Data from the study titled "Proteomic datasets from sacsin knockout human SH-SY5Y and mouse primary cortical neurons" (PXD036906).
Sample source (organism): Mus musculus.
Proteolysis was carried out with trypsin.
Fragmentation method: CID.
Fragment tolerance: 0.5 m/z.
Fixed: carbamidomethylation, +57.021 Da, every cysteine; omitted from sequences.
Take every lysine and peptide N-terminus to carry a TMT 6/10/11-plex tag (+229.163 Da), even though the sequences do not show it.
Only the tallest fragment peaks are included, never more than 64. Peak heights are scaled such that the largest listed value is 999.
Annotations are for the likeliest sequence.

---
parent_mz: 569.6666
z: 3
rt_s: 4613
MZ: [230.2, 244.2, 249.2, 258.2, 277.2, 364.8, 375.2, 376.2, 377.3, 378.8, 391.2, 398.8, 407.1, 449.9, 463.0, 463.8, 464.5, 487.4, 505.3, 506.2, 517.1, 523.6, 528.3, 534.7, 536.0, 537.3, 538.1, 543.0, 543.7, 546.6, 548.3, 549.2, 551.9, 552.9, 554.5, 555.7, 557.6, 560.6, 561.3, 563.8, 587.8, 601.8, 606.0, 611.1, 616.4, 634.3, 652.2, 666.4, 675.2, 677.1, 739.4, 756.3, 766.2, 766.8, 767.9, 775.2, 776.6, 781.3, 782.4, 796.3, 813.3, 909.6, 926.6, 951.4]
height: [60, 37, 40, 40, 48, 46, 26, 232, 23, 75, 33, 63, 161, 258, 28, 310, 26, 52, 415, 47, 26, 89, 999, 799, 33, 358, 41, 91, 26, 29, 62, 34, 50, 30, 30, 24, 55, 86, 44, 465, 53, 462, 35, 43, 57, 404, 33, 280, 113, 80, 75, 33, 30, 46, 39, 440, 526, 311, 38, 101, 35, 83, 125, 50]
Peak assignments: 376.2 y1 | 377.3 y1 13C | 391.2 y4^2 | 407.1 b5^2 | 463.8 b6^2 | 505.3 y2 | 506.2 y2 13C | 528.3 b7-H2O^2 | 537.3 b7^2 | 563.8 parent-H2O^3 | 601.8 b8^2 | 616.4 y3-H2O | 634.3 y3 | 666.4 b9^2 | 739.4 b4-NH3 | 781.3 y4 | 782.4 y4 13C | 926.6 b6 | 951.4 y6
ID: REIQGLFEEK
Conf.: 99%
Mods: only the fixed ones; Error: +0.6 ppm; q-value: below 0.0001; Protein: Microtubule-associated protein 2 (Map2, P20357); Residues the ladder does not order: R1-Q4